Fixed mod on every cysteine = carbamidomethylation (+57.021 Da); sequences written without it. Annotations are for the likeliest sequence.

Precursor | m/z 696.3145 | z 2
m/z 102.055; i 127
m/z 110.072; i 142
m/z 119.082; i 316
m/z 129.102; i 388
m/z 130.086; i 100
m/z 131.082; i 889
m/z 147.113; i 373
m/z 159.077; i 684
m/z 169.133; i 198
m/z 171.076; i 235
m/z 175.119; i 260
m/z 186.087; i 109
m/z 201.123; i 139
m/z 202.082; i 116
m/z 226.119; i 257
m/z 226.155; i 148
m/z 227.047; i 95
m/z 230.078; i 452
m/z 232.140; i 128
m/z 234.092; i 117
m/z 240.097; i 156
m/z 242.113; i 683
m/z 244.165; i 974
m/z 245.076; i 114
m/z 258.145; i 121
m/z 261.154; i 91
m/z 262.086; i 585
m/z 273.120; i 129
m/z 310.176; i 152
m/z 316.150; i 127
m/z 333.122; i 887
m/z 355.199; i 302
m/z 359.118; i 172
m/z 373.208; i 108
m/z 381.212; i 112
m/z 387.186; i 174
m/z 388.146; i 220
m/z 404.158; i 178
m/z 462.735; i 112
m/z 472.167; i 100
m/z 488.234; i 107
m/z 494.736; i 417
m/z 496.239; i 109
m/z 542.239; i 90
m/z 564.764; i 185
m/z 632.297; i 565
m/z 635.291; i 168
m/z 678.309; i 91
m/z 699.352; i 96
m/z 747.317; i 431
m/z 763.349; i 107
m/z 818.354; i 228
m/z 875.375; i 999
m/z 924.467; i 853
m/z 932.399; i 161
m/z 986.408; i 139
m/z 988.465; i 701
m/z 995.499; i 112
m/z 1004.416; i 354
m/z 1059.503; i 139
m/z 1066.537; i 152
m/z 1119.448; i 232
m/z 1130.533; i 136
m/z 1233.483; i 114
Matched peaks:
  175.119 y1 +R
  635.291 y5
  763.349 y6 +Q
  988.465 y8 +PQ
  494.736 y8^2
  1059.503 y9 +A
  1130.533 y10 +A
  262.086 b2 +TC
  333.122 b3 +A
  404.158 b4 +A
  699.352 y6-64
  924.467 y8-64
  462.735 y8-64^2
  995.499 y9-64
  1066.537 y10-64
  234.092 a2
Peptide: TCAAPQQGQM[Oxidation]QR
ID confidence: 99%
Could also be: nothing close
PTMs: oxidation on M10
Molecular formula: C53H90N20O20S2
Calculated mass: 1390.6082 Da
Precursor mass error: +4.5 ppm
Bond coverage: 6 of 11
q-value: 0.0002
Source protein: DNA replication licensing factor mcm-5 (mcm-5, Q21902)
Protein's organism: Caenorhabditis elegans
Neutral mass: 1390.614 Da
Likely interfering peptide: SANDEGADGSDEPK, charge 2, m/z 696.28; its peaks: y1 147.113, b2 159.077, y2 244.165, b3 273.120, y3 373.208, b4 388.146, y4 488.234, y7 747.317, y8 818.354, y9 875.375, y10 1004.416, y11 1119.448, y12 1233.483

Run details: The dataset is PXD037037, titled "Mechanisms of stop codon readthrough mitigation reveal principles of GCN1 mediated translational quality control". Species in the dataset: Caenorhabditis elegans and Homo sapiens. Enzymatic digestion was performed using trypsin. Which instrument and fragmentation? Q Exactive HF and HCD.